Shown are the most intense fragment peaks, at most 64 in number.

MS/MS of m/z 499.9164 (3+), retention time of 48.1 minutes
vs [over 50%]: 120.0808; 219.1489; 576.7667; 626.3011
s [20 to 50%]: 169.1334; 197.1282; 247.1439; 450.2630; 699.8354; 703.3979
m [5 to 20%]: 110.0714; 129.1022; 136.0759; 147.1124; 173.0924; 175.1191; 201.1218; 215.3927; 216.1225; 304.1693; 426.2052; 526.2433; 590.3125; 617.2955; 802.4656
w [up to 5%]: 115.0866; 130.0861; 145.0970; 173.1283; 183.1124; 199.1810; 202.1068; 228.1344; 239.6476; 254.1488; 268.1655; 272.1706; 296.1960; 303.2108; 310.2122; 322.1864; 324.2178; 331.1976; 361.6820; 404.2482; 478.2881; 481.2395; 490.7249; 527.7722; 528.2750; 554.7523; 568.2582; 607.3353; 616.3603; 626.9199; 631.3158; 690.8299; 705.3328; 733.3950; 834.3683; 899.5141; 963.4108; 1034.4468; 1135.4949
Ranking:
* VFVTAEEDERFR, high, 99%
PTMs: none
Calculated mass: 1496.7260 Da
Precursor error: +0.9 ppm
Backbone bonds with an ion: 11 of 11
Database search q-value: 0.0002
Order not fixed by the main ion series: none
Assigned peaks: 120.08 (imm F) | 145.10 (TA-28 internal) | 173.09 (TA internal) | 173.13 (VT-28 internal) | 175.12 (y1) | 183.11 (VT-18 internal) | 201.12 (VT internal) | 219.15 (a2) | 239.65 (y3(2+)) | 247.14 (b2) | 304.17 (y4(2+)) | 322.19 (y2) | 361.68 (y5(2+)) | 426.21 (y6(2+)) | 478.29 (y3) | 490.72 (y7(2+)) | 526.24 (y8(2+)) | 568.26 (y9-17(2+)) | 576.77 (y9(2+)) | 607.34 (y4) | 617.30 (y10-18(2+)) | 626.30 (y10(2+)) | 690.83 (y11-18(2+)) | 699.84 (y11(2+)) | 705.33 (y5-17) | 834.37 (y6-17) | 963.41 (y7-17) | 1034.45 (y8-17) | 1135.49 (y9-17)
Looks chimeric with: VPVIGETGVK, charge 2, m/z 499.80; its peaks: 147.11 (y1) | 197.13 (b2) | 296.20 (b3) | 404.25 (y4) | 590.31 (y6) | 703.40 (y7) | 802.47 (y8) | 899.51 (y9)

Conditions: Digestion of the proteins employed trypsin. Setup: Q Exactive HF-X, HCD.